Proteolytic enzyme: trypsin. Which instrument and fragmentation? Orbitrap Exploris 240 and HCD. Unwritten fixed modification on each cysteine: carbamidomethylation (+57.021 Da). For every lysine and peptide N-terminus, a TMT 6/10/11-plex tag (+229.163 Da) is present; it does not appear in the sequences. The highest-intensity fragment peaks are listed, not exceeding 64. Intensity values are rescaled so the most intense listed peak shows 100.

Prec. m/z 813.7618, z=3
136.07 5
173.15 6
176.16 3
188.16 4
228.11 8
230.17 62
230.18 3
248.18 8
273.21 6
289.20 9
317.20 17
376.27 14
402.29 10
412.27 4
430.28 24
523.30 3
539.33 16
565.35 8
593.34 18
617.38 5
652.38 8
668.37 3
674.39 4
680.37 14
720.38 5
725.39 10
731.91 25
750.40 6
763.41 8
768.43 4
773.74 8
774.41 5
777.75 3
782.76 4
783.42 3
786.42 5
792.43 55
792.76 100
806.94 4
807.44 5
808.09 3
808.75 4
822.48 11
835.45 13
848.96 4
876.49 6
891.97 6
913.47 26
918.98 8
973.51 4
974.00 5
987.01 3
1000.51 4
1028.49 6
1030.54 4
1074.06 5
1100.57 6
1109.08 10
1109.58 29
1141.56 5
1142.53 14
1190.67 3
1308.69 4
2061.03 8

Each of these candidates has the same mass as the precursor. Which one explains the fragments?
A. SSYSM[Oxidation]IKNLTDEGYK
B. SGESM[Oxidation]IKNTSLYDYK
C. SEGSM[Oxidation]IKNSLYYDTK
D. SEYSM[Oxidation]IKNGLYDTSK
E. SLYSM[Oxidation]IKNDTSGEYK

Answer: E, SLYSM[Oxidation]IKNDTSGEYK.

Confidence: firm
Explained peaks: 136.07 [imm(Y)], 230.17 [intact tag], 289.20 [a1], 317.20 [b1], 376.27 [y1], 402.29 [a2], 412.27 [b2-H2O], 430.28 [b2], 539.33 [y2], 565.35 [a3], 593.34 [b3], 652.38 [a4], 668.37 [y3], 680.37 [b4], 725.39 [y4], 750.40 [y9++], 763.41 [b5-CH4SO], 792.43 [prec-CH4SO+++], 792.76 [prec-CH4SO+++ 13C], 806.94 [y10++], 807.44 [y10++ 13C], 876.49 [b6-CH4SO], 913.47 [y6], 1028.49 [y7], 1142.53 [y8]